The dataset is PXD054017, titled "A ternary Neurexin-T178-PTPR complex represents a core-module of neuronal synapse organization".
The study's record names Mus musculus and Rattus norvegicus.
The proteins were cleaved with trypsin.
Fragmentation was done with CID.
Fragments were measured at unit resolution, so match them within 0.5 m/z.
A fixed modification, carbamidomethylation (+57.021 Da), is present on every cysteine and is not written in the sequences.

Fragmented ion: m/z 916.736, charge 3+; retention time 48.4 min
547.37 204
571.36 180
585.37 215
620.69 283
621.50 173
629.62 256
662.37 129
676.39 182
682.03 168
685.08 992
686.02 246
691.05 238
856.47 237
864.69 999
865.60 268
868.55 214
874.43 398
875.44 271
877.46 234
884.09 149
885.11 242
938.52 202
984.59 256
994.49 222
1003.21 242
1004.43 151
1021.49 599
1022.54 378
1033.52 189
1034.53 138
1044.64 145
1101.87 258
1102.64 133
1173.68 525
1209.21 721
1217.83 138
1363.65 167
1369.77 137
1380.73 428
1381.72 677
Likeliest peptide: M(ox)GQAGST(-h2o)ISNSHAQPFDFPDDSQNAK [15%]; or M(ox)GQAGS(-h2o)TISNSHAQPFDFPDDSQNAK [10%]
Fragment assignments for the first candidate: 547.37 is y5+, 585.37 is b12++, 620.69 is b13++, 662.37 is y6+, 685.08 is b14++, 691.05 is y12++, 856.47 is y8-H2O+, 864.69 is b17++, 874.43 is y8+, 875.44 is y8+ iso1, 1003.21 is y18++, 1021.49 is y9+, 1022.54 is y9+ iso1, 1101.87 is b21++, 1363.65 is y12-NH3+, 1380.73 is y12+